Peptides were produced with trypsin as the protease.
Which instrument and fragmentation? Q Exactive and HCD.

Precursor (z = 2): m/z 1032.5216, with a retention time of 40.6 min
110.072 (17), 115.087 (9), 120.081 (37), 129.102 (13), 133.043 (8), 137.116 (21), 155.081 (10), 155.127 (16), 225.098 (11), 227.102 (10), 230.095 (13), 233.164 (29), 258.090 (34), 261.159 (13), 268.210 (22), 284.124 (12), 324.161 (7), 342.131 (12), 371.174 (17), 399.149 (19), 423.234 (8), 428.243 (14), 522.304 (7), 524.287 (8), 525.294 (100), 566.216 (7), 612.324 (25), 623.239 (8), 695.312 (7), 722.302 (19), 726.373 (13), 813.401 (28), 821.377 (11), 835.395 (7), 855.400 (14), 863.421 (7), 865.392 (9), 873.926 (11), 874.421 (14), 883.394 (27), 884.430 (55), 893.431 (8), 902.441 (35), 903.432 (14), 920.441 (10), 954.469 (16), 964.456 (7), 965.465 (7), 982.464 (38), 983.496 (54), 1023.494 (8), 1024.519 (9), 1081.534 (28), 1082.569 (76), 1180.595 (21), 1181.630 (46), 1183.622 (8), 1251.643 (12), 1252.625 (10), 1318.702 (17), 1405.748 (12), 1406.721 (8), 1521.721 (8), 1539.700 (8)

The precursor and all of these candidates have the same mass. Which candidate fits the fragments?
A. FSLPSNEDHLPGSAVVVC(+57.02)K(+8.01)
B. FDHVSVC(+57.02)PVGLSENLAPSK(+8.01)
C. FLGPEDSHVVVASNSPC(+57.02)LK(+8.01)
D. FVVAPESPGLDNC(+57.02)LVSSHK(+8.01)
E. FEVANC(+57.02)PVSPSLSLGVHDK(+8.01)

Option C: FLGPEDSHVVVASNSPC(+57.02)LK(+8.01). How many b and y ions does each candidate match? 1 for A, 2 for B, 21 for C, 2 for D and 1 for E.

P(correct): 0.99
Peaks accounted for:
ion	m/z
y1	155.127
y2	268.210
y3	428.243
y4	525.294
y5	612.324
y6	726.373
y7	813.401
y8	884.430
y9	983.496
y10	1082.569
y11	1181.630
y12	1318.702
y13	1405.748
y16²⁺	873.926
y17²⁺	902.441
b2	261.159
b8	883.394
b9	982.464
b10	1081.534
b11	1180.595
b12	1251.643
y1-H2O	137.116
y17-H2O²⁺	893.431
b8-H2O	865.392
b9-H2O	964.456
b15-H2O	1521.721
a2	233.164
a8	855.400
a9	954.469
prec-H2O²⁺	1023.494
int(GP)	155.081
int(SH)	225.098
int(PE)	227.102
int(PC(+57.02)-CO)	230.095
int(PC(+57.02))	258.090
int(GPE)	284.124
int(PED)	342.131
int(PC(+57.02)L)	371.174
int(GPED)	399.149
int(SHVV)	423.234
int(PEDSH)	566.216
imm. H	110.072
imm. F	120.081
imm. C(cam)	133.043
y16²⁺ M+1	874.421
b9-H2O M+1	965.465